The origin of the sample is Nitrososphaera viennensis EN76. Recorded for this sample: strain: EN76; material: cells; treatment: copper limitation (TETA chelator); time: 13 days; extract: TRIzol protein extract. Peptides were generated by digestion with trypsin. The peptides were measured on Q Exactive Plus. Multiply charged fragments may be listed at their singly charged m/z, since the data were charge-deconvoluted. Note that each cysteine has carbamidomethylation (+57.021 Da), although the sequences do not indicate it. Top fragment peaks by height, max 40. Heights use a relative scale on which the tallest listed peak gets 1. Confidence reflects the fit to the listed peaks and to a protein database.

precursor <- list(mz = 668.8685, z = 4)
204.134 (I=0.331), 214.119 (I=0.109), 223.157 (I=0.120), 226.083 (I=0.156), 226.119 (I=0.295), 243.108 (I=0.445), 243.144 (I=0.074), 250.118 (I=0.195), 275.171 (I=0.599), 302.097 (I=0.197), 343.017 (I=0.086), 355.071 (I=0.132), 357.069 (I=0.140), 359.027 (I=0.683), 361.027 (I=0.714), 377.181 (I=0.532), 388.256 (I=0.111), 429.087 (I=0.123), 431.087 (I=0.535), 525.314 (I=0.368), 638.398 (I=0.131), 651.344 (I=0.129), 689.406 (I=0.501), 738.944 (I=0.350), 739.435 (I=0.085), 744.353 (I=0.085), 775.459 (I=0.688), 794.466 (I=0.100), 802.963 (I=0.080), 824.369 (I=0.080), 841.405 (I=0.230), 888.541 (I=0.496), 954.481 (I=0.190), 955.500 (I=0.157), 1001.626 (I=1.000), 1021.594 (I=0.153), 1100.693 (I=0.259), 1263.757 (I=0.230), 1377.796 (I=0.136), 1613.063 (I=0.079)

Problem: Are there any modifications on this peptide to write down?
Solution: Modifications to report: none.

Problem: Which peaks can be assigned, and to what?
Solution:
- y2, 204.134
- y3, 275.171
- y4, 388.256
- y5, 525.314
- y6, 638.398
- y7, 775.459
- y8, 888.541
- y9, 1001.626
- y10, 1100.693
- y11, 1263.757
- y12, 1377.796
- y12++, 689.406
- y13++, 738.944
- y14++, 802.963
- y18++, 1021.594
- b3, 302.097
- b8, 841.405
- b9, 954.481
- b8-NH3, 824.369
- int VN, 214.119
- int NQ, 243.108
- int NK, 243.144
- int VNY, 377.181

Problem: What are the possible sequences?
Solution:
#1 GDESNKPLLNQVNYVLLHLHLAGK | very high